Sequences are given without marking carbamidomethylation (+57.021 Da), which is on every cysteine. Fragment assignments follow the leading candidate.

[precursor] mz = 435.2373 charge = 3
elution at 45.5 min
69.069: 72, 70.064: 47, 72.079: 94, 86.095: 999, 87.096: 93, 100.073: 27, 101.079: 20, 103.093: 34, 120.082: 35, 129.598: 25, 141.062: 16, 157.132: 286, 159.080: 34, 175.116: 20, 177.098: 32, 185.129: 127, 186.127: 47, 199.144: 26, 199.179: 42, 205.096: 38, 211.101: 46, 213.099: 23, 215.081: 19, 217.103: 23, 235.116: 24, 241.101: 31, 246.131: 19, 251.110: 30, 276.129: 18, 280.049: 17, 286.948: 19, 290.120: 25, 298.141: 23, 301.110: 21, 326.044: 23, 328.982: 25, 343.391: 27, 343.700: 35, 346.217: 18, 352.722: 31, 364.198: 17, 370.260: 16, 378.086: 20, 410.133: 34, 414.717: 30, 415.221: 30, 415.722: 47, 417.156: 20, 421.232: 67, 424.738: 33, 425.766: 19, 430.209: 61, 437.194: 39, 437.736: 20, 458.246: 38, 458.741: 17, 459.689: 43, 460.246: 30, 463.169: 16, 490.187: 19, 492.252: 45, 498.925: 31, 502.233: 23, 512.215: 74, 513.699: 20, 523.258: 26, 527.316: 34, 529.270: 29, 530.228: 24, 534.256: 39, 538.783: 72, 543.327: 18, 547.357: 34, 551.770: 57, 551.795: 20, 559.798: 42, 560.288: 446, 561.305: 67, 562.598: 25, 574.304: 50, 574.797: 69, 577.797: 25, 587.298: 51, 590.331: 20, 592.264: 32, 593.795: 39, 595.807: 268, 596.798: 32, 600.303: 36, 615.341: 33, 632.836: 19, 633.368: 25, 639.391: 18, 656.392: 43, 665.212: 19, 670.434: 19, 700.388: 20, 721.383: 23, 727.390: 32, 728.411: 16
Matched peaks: 175.116 (y1 +R); 346.217 (y2 +K[+43.0058]); 590.331 (y4 +LM); 727.390 (y5 +H); 364.198 (y5 2+); 458.246 (y7 2+ +ST); 560.288 (y9 2+ +GF); 595.807 (y10 2+ +A); 185.129 (b2 +IA); 523.258 (y8-NH3 2+); 551.770 (y9-NH3 2+); 587.298 (y10-NH3 2+); 157.132 (a2); 205.096 (internal-GF); 86.095 (imm(L/I)); 120.082 (imm(F))
Sequence: IAGFSTHLMK[+43.0058]R
Confidence: probable, 90%
Mods: carbamylation on K10 | Molecular formula: C57H94N18O15S | Monoisotopic mass: 1302.6867 Da | Precursor mass error: +2.6 ppm | Share of listed intensity explained: 47% | Cleavages seen: 7 of 10 | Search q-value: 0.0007 | Precursor neutral mass: 1302.690 Da | Residues the ladder does not order: G3-F4, S5-T6, L8-M9

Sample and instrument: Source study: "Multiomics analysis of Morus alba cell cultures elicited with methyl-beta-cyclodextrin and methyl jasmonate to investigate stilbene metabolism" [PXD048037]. Sampled organism(s): Morus alba. Sample details: material: suspension culture cells; extract: total protein, phenol extraction, tryptic digest. Proteins were digested with trypsin. Fragmentation: CID; instrument: 6550 iFunnel Q-TOF LC/MS.